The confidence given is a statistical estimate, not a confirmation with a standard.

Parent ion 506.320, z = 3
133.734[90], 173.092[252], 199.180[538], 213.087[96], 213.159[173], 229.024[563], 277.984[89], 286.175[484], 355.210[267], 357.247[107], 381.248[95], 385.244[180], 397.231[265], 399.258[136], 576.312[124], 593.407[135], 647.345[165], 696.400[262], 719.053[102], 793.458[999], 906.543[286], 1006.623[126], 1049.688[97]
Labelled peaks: 355.210 [y3], 696.400 [y6], 793.458 [y7], 397.231 [y7++], 906.543 [y8], 399.258 [b4], 381.248 [b4-H2O], 593.407 [b6-H2O], 199.180 [a2], 173.092 [TA internal], 213.087 [PD internal], 213.159 [LV internal], 286.175 [LTA internal], 385.244 [TALV internal], 576.312 [PDLLH internal]
Proposed sequence: LLTALVLPDLLHAK, probability 0.90
Modified residues: none
Calculated monoisotopic mass: 1515.9389 Da
Bond coverage: 5 of 13
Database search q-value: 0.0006
Source protein: Diacylglycerol kinase theta (DGKQ, P52824)
Protein positions: 568-581
Species: Homo sapiens

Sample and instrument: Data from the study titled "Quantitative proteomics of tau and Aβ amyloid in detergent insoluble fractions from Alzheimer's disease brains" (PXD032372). Origin (species): Homo sapiens. 1% sarkosyl extraction of frontal cortex, 100,000g pellet, trypsin or Lys-N digestion, stable isotope labelled standards, label-free LC-MS/MS on Orbitrap. Conditions of this sample: material: frontal cortex; clinical group: Alzheimer's disease. Proteolytic enzyme: trypsin. Recorded with HCD fragmentation (instrument: Orbitrap Eclipse).